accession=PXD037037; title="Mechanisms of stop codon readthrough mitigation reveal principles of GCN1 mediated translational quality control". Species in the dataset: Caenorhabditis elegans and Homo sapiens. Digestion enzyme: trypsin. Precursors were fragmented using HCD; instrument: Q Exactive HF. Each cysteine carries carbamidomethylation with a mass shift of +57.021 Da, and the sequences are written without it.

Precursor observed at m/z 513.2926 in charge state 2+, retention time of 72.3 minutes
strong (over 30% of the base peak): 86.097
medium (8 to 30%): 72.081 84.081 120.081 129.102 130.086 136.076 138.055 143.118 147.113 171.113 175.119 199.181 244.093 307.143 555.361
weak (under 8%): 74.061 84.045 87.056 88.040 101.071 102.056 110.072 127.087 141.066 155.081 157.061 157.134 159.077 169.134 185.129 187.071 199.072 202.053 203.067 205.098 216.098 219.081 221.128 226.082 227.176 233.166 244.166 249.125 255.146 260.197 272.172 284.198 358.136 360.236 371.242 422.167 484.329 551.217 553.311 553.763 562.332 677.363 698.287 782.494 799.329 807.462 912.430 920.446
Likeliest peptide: NENIAIVPR (99%)
Monoisotopic mass: 1024.5665 Da; Precursor error: +4.0 ppm; Share of listed intensity explained: 42%; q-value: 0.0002; Source protein: GH18 domain-containing protein (chil-10, Q18607); Organism: Caenorhabditis elegans; Residues whose order the peaks leave open: N1-E2
Assigned peaks:
* 175.119 = y1
* 272.172 = y2
* 371.242 = y3
* 484.329 = y4
* 555.361 = y5
* 782.494 = y7
* 244.093 = b2
* 358.136 = b3
* 255.146 = y2-NH3
* 226.082 = b2-H2O
* 87.056 = a1
* 216.098 = a2
* 284.198 = int(AIV)
* 72.081 = immonium V
* 84.045 = immonium E-H2O
* 86.097 = immonium L/I
* 102.056 = immonium E